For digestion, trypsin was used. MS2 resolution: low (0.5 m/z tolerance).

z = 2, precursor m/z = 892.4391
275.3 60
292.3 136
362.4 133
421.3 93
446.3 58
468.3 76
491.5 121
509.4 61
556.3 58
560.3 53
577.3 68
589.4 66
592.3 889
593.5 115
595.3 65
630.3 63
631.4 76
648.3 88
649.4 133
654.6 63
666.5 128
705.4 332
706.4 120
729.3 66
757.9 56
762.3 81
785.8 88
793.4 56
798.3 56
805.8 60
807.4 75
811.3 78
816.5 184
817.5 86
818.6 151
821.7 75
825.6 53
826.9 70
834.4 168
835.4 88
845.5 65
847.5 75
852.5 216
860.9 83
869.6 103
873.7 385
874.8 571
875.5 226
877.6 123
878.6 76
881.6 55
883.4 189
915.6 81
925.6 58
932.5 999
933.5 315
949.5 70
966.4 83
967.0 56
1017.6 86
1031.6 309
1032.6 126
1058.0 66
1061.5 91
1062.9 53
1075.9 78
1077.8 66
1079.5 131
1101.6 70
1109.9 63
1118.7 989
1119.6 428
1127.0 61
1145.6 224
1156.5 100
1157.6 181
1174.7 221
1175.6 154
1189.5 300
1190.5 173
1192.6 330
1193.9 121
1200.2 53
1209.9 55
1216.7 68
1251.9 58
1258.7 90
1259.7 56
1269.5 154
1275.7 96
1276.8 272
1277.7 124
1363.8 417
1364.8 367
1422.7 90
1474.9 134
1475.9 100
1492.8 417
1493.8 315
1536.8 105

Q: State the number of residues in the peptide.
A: 16 amino acid residues.

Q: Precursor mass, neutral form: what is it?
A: The value is 1782.864 Da, the product of (m/z − 1.00728) and 2.

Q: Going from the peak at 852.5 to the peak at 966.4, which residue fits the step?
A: The residue mass of asparagine (N) is 114.0, which matches the gap of 113.9.

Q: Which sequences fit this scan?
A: YQESSASVNLITENTK
Certainty: 99%

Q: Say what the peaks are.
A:
mz,ion
275.3,b2-NH3
292.3,b2
421.3,b3
577.3,b5-H2O
592.3,y5
593.5,y5+i
648.3,b6-H2O
649.4,b6-NH3
705.4,y6
706.4,y6+i
818.6,y7
834.4,b8-H2O
852.5,b8
883.4,precursor-H2O²⁺
915.6,y8-NH3
932.5,y8
933.5,y8+i
949.5,b9-NH3
966.4,b9
1031.6,y9
1032.6,y9+i
1061.5,b10-H2O
1079.5,b10
1101.6,y10-NH3
1118.7,y10
1119.6,y10+i
1174.7,b11-H2O
1189.5,y11
1190.5,y11+i
1192.6,b11
1258.7,y12-H2O
1275.7,b12-H2O
1276.8,y12
1277.7,y12+i
1363.8,y13
1364.8,y13+i
1422.7,b13
1474.9,y14-H2O
1475.9,y14-H2O+i
1492.8,y14
1493.8,y14+i
1536.8,b14

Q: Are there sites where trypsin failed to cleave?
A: The peptide contains none.